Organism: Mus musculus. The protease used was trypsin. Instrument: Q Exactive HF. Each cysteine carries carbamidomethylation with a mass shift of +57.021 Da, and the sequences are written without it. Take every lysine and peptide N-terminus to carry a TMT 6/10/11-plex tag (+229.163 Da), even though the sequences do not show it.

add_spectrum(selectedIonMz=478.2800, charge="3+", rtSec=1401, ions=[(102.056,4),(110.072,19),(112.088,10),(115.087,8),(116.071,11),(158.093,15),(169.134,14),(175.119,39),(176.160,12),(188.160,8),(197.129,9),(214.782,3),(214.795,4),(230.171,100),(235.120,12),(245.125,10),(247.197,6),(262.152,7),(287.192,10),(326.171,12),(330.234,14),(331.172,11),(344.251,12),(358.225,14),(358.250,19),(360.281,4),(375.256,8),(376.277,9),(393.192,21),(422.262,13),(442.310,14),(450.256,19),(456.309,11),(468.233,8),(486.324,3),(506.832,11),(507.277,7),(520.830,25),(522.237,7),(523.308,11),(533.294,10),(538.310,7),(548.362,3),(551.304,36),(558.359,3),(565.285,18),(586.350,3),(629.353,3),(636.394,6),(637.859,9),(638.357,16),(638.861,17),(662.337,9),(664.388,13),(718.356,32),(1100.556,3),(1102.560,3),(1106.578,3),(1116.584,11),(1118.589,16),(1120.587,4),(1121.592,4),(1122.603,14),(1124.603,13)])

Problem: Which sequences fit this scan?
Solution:
1. QKPVEMSR [highly likely]

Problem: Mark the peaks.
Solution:
y1: 175.12
y2: 262.15
y3: 393.19
y4: 522.24
y6: 718.36
y7^2+: 538.31
b1: 358.23
b2^2+: 358.25
b4^2+: 456.31
b5^2+: 520.83
b6^2+: 586.35
y1-NH3: 158.09
y2-NH3: 245.13
a1: 330.23
internal PVE: 326.17
immonium E: 102.06
immonium R-NH3: 112.09
whole tag: 230.17

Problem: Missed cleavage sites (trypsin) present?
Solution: No site was missed.

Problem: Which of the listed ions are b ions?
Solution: b1, b2, b4, b5 and b6.

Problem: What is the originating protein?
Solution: Platelet endothelial cell adhesion molecule (Pecam1, Q08481), residues 621 to 628.